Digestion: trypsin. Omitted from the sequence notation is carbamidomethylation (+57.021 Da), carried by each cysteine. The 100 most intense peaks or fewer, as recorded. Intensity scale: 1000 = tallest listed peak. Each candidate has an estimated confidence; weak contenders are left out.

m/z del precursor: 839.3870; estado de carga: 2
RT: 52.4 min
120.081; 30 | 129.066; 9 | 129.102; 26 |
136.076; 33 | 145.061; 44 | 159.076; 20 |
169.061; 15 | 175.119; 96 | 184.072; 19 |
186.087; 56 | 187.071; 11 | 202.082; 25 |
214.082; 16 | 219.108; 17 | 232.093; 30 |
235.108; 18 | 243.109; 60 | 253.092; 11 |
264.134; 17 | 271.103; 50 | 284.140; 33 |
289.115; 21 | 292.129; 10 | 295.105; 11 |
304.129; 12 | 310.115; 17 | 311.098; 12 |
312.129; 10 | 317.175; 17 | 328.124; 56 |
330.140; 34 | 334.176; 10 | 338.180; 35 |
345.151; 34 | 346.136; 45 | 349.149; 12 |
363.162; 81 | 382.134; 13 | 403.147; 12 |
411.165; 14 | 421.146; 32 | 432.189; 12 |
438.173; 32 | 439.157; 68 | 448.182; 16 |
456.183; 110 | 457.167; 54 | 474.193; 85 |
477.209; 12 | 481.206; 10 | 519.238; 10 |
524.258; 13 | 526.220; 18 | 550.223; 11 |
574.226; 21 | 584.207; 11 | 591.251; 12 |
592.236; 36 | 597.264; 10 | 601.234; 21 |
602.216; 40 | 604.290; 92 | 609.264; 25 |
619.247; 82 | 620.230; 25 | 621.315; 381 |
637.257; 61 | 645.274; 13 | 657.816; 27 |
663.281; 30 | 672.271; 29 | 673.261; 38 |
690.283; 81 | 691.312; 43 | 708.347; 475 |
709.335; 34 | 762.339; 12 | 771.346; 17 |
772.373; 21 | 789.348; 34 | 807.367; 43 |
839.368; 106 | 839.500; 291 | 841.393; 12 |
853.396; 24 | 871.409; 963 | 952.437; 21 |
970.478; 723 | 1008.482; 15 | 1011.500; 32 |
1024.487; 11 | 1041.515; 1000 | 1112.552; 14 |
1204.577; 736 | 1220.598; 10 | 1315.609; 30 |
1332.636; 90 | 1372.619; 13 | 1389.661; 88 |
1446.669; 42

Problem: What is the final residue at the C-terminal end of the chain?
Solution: R = arginine.

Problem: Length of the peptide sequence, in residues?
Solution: The peptide has 15 residues.

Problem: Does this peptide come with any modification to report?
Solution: No, none to report.

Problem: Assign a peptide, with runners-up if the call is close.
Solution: SGSGGQYAVYSPWYR 99%

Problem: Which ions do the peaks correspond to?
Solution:
- 175.12: y1 +R
- 338.18: y2 +Y
- 524.26: y3 +W
- 621.32: y4 +P
- 708.35: y5 +S
- 871.41: y6 +Y
- 970.48: y7 +V
- 1041.52: y8 +A
- 1204.58: y9 +Y
- 1332.64: y10 +Q
- 1389.66: y11 +G
- 1446.67: y12 +G
- 145.06: b2 +SG
- 232.09: b3 +S
- 289.12: b4 +G
- 346.14: b5 +G
- 474.19: b6 +Q
- 637.26: b7 +Y
- 807.37: b9 +AV
- 604.29: y4-NH3
- 853.40: y6-H2O
- 1024.49: y8-NH3
- 1315.61: y10-NH3
- 657.82: y10-H2O 2+
- 214.08: b3-H2O
- 271.10: b4-H2O
- 328.12: b5-H2O
- 456.18: b6-H2O
- 457.17: b6-NH3
- 619.25: b7-H2O
- 620.23: b7-NH3
- 690.28: b8-H2O
- 789.35: b9-H2O
- 609.26: a7
- 184.07: int GSG-H2O
- 186.09: int GQ
- 202.08: int GSG
- 235.11: int YA
- 243.11: int GGQ
- 264.13: int QY-CO
- 284.14: int PW
- 292.13: int QY
- 330.14: int SGGQ
- 334.18: int YAV
- 349.15: int GQY
- 136.08: Imm-Y

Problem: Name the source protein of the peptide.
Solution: Photolyase/cryptochrome alpha/beta domain-containing protein (SMACR_04910, A0A8S8ZRL0), residues 286 to 300.

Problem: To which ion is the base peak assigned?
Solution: m/z 1041.515 is y8: the last 8 residues (AVYSPWYR), charge 1+.